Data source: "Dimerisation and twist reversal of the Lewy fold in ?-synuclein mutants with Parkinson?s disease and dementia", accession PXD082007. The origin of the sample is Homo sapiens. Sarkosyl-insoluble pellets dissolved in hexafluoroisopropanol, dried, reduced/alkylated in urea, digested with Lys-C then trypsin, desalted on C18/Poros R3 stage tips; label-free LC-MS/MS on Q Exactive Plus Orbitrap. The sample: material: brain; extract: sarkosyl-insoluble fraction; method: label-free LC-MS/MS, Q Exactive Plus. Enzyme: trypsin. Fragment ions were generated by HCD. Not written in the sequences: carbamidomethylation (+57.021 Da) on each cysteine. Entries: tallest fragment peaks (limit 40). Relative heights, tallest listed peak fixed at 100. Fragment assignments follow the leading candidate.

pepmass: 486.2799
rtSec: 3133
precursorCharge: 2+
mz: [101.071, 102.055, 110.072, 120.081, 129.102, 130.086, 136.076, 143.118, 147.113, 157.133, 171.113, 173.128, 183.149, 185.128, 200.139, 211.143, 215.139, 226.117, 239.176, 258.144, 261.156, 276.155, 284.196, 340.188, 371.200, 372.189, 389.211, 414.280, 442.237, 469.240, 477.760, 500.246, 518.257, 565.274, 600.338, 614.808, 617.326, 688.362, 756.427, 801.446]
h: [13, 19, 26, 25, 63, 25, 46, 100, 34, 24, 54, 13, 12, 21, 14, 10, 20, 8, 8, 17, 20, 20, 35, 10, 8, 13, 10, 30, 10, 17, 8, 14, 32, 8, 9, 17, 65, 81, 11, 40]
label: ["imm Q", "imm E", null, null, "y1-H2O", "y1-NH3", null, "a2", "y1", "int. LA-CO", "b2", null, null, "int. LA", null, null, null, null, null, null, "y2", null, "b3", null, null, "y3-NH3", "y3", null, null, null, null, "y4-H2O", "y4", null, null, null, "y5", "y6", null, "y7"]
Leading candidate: GILAVEQNK
Certainty: almost certain
Other contenders: none found
Error: +0.5 ppm | Share of listed intensity explained: 66% | Cleavages seen: 7 of 8 | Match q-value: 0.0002 | Protein: WD repeat and FYVE domain-containing protein 3 (WDFY3, Q8IZQ1) | Location: 3031-3039 | Observed mass: 970.545 Da | Stretches of unproven order: G1-I2